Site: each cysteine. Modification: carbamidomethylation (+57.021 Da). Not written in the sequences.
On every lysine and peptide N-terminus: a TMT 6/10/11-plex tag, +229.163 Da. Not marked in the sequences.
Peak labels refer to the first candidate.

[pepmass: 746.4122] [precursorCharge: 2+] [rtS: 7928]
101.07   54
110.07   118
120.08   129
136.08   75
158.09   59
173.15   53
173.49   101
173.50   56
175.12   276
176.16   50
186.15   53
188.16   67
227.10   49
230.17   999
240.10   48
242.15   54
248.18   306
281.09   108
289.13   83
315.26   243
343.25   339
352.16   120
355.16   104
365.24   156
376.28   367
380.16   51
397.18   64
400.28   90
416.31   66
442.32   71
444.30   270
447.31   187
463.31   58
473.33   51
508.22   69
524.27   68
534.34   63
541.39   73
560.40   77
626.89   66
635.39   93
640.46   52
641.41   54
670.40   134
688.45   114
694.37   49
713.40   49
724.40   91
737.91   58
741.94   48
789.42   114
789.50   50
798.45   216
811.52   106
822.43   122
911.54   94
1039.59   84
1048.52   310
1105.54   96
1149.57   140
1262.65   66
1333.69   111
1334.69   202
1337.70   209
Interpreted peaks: 175.12 is y1, 694.37 is y5, 822.43 is y6, 1048.52 is y8, 1149.57 is y9, 343.25 is b1, 444.30 is b2, 670.40 is b4, 798.45 is b5, 911.54 is b6, 1039.59 is b7, 158.09 is y1-NH3, 289.13 is y2-NH3, 315.26 is a1, 416.31 is a2, 355.16 is internal PEQ, 101.07 is imm(Q), 120.08 is imm(F), 230.17 is whole tag
Interpretation: LTPEQLQFMR
Match confidence: 0.99
Alternatives: none
Mods: only the fixed ones; Chemical formula: C64[13C]4H111N16[15N]O18S; Explained intensity: 47%; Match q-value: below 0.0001; Precursor neutral mass: 1490.810 Da; Order taken from the database: P3-E4, F8-M9

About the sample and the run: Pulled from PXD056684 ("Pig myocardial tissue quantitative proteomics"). The sample comes from Sus scrofa domesticus. Sample details: strain: Large White; material: myocardial tissue. Protease for the digest: trypsin. Mass spectrometer Orbitrap Fusion, fragmentation HCD.